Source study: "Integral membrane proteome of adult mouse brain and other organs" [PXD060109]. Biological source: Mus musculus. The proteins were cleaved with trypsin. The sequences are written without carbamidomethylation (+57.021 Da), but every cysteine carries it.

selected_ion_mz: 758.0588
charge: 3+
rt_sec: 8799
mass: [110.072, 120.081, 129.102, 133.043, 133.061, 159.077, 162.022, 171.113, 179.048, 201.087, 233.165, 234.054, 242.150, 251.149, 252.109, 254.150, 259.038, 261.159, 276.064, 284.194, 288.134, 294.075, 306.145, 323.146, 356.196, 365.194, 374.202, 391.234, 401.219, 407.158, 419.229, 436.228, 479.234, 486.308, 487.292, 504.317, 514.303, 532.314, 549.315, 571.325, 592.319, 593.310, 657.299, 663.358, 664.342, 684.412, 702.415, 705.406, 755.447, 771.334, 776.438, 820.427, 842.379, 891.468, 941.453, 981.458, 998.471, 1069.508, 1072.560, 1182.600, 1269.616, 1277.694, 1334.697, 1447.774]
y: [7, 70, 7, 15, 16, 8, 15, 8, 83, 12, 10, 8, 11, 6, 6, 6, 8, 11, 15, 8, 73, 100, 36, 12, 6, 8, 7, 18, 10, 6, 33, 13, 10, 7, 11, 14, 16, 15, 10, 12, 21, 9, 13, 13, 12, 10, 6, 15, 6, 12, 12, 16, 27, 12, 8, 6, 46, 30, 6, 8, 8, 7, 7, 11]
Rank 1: GTFLLGLAETSLAGVANHLLDC
ID confidence: secure, 99%
Modifications: only the fixed ones
Error: -1.0 ppm
Bonds covered: 16 of 21
Species: Mus musculus
Matched peaks: 179.048 (y1), 294.075 (y2), 407.158 (y3), 657.299 (y5), 771.334 (y6), 842.379 (y7), 941.453 (y8), 998.471 (y9), 1069.508 (y10), 1182.600 (y11), 1269.616 (y12), 159.077 (b2), 306.145 (b3), 419.229 (b4), 532.314 (b5), 702.415 (b7), 276.064 (y2-H2O), 981.458 (y9-NH3), 288.134 (b3-H2O), 401.219 (b4-H2O), 514.303 (b5-H2O), 571.325 (b6-H2O), 684.412 (b7-H2O), 755.447 (b8-H2O), 1072.560 (b11-H2O), 391.234 (a4), 504.317 (a5), 171.113 (LG internal), 201.087 (AE internal), 233.165 (FL-CO internal), 242.150 (GLA internal), 251.149 (HL internal), 252.109 (NH internal), 261.159 (FL internal), 284.194 (LLG internal), 323.146 (ANH internal), 365.194 (NHL internal), 436.228 (ANHL internal), 110.072 (imm H), 120.081 (imm F), 133.043 (imm C(cam))